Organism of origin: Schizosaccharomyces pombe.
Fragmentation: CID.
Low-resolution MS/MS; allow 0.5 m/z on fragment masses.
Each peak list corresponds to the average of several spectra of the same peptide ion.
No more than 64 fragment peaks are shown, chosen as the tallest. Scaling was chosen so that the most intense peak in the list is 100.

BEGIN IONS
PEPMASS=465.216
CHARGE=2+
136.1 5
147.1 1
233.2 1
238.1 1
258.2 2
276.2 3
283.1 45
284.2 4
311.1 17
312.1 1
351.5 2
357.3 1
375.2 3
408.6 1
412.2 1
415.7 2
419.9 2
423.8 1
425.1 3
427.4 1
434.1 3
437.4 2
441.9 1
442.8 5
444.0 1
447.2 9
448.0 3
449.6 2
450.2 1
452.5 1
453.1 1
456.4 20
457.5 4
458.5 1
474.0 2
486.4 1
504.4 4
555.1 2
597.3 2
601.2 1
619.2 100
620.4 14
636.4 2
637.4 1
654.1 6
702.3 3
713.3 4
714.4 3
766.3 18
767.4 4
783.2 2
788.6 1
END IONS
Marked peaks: [(276.2, "y2"), (375.2, "y3"), (504.4, "y4"), (619.2, "y5"), (766.3, "y6"), (311.1, "b2"), (555.1, "b4"), (654.1, "b5"), (258.2, "y2-H2O"), (283.1, "a2"), (456.4, "parent-H2O(2+)"), (767.4, "y6 isotope")]
Best candidate: YFDEVEK
Probability: 99%
Formula: C43H60N8O15; Calculated monoisotopic mass: 928.4178 Da; Explained intensity: 69%; Cleavages seen: 5 of 6; Order not shown by the fragments: E6-K7